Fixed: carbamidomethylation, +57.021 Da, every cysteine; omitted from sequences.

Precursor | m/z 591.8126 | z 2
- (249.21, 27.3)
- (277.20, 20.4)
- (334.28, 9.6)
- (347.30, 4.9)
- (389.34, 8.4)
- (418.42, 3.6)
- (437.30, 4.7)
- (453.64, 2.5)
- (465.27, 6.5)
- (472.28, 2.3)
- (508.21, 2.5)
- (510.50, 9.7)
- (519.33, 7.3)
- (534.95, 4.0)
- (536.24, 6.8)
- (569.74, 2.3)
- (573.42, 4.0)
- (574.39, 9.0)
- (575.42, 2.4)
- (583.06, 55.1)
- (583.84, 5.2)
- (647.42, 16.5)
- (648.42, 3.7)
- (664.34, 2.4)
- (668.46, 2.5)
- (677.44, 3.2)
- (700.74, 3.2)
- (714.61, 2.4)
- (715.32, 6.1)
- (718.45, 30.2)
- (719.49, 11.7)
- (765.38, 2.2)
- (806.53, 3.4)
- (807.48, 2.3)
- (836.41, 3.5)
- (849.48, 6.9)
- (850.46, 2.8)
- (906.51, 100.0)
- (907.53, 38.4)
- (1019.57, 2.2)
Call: YLGMAQTATVK [0.99]
Modifications: none
Share of listed intensity explained: 85%
Bond coverage: 8 of 10
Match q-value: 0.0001
Stretches of unproven order: T9-K11
Peak labels:
- (249.21, 27.3) a(2)
- (277.20, 20.4) b(2)
- (334.28, 9.6) b(3)
- (347.30, 4.9) y(3)
- (389.34, 8.4) unknown
- (418.42, 3.6) y(4)
- (437.30, 4.7) a(4)
- (453.64, 2.5) unknown
- (465.27, 6.5) b(4)
- (472.28, 2.3) unknown
- (508.21, 2.5) unknown
- (510.50, 9.7) y(10)^2
- (519.33, 7.3) y(5)
- (534.95, 4.0) unknown
- (536.24, 6.8) b(5)
- (569.74, 2.3) unknown
- (573.42, 4.0) unknown
- (574.39, 9.0) unknown
- (575.42, 2.4) unknown
- (583.06, 55.1) parent-H2O^2
- (583.84, 5.2) unknown
- (647.42, 16.5) y(6)
- (648.42, 3.7) y(6) isotope
- (664.34, 2.4) b(6)
- (668.46, 2.5) unknown
- (677.44, 3.2) unknown
- (700.74, 3.2) unknown
- (714.61, 2.4) unknown
- (715.32, 6.1) unknown
- (718.45, 30.2) y(7)
- (719.49, 11.7) y(7) isotope
- (765.38, 2.2) b(7)
- (806.53, 3.4) unknown
- (807.48, 2.3) unknown
- (836.41, 3.5) b(8)
- (849.48, 6.9) y(8)
- (850.46, 2.8) y(8) isotope
- (906.51, 100.0) y(9)
- (907.53, 38.4) y(9) isotope
- (1019.57, 2.2) unknown

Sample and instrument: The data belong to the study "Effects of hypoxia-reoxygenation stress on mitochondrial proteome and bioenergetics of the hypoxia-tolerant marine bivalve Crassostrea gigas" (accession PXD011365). The specimen is from Magallana gigas. Conditions of this sample: material: gill mitochondria; extract: phosphoprotein-enriched mitochondrial proteins. Proteins were cut into peptides with trypsin. Fragmentation: CID. Fragment m/z values are accurate only to about 0.5.